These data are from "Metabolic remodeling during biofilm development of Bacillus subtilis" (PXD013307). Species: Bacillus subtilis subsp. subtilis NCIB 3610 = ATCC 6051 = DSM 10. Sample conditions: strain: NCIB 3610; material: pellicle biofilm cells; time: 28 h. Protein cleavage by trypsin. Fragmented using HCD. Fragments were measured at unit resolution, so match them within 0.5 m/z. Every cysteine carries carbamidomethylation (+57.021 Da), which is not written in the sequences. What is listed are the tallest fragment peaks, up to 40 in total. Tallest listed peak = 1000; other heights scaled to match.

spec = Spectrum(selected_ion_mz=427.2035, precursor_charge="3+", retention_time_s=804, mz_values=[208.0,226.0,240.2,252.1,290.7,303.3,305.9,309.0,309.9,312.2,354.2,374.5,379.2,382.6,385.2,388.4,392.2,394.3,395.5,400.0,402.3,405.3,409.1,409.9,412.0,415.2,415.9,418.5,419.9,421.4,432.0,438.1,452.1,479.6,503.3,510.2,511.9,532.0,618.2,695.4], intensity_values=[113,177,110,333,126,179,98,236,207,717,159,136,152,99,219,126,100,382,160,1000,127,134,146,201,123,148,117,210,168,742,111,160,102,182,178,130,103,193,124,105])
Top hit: EQM[Oxidation]KEDAEKR (confident)
Elemental formula: C50H86N16O21S
Precursor error: +1.0 ppm
Matched intensity: 24%
Backbone bonds with an ion: 6 of 9
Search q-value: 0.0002
From protein: Trigger factor (tig, P80698)
Residues: 347-356
Protein's organism: Bacillus subtilis
Neutral mass: 1278.589 Da
Assignments: b2-H2O (240.2), y4^2 (252.1), y2 (303.3), y6^2 (374.5), b3 (405.3), parent-H2O^3 (421.4), y4 (503.3), y8^2 (511.9), y5 (618.2)